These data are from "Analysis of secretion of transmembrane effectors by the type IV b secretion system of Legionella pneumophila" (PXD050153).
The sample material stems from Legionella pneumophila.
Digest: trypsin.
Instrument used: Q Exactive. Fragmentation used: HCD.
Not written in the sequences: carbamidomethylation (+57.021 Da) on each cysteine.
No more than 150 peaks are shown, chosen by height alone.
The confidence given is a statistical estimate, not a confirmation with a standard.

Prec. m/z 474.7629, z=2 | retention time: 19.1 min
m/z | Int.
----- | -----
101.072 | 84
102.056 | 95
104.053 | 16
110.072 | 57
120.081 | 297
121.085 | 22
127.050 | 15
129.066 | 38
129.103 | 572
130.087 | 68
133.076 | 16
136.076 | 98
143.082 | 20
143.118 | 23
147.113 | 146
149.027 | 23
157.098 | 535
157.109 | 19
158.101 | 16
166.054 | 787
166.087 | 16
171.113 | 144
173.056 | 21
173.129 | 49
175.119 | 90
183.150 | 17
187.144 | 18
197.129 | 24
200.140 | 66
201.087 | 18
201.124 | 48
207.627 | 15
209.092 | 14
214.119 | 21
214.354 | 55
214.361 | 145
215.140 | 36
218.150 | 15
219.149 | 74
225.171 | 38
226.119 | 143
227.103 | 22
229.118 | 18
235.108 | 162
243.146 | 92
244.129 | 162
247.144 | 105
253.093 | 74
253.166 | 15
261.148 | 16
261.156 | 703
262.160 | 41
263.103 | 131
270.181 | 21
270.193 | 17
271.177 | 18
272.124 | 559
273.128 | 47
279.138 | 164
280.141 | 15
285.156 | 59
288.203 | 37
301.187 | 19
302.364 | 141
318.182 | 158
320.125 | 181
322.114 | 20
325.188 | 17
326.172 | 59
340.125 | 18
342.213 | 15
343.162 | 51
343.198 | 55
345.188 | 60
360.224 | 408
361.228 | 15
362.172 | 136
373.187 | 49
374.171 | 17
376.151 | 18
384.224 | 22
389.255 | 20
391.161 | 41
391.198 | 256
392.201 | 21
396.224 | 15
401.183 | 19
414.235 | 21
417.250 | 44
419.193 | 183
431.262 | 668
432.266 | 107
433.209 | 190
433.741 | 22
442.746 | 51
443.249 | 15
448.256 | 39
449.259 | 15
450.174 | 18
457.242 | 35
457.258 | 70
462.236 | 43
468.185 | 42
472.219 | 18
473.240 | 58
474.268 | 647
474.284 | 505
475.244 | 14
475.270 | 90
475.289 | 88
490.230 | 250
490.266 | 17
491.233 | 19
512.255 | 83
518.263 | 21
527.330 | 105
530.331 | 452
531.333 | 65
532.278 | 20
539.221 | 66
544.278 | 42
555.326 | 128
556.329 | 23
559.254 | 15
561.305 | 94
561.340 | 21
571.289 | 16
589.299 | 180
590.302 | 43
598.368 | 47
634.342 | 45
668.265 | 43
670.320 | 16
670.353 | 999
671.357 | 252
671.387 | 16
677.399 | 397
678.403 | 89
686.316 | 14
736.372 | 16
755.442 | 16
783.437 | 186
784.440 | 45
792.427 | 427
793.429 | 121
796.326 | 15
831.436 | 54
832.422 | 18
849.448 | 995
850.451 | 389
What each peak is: 147.113 y1, 261.156 y2, 360.224 y3, 431.262 y4, 530.331 y5, 677.399 y6, 792.427 y7, 849.448 y8, 157.098 b2, 272.124 b3, 419.193 b4, 518.263 b5, 589.299 b6, 130.087 y1-17, 243.146 y2-18, 342.213 y3-18, 343.198 y3-17, 414.235 y4-17, 831.436 y8-18, 832.422 y8-17, 401.183 b4-18, 571.289 b6-18, 670.353 b7-18, 129.103 a2, 244.129 a3, 391.198 a4, 490.266 a5, 561.305 a6, 143.118 int(VA-28), 171.113 int(VA), 173.056 int(GD), 214.119 int(VN), 219.149 int(FV-28), 235.108 int(DF-28), 247.144 int(FV), 263.103 int(DF), 270.181 int(VAV), 285.156 int(AVN), 318.182 int(FVA), 320.125 int(GDF), 362.172 int(DFV), 384.224 int(VAVN), 417.250 int(FVAV), 433.209 int(DFVA), 120.081 immonium F, 121.085 immonium F isotope, 158.101 b2 isotope, 262.160 y2 isotope, 273.128 b3 isotope, 361.228 y3 isotope, 392.201 a4 isotope, 432.266 y4 isotope, 531.333 y5 isotope, 590.302 b6 isotope, 671.357 b7-18 isotope, 678.403 y6 isotope, 793.429 y7 isotope, 850.451 y8 isotope
Proposed peptide: VGDFVAVNK (very strong, 99%)
Modified residues: none | Chemical formula: C43H69N11O13 | Error: +3.8 ppm | Matched intensity: 65% | Bond coverage: 8 of 8 | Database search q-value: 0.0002 | Source protein: Signal peptidase I (lepB-1, Q5ZUD3) | Location: 85-93 | Specificity: one end was not made by the enzyme | Order not fixed by the main ion series: none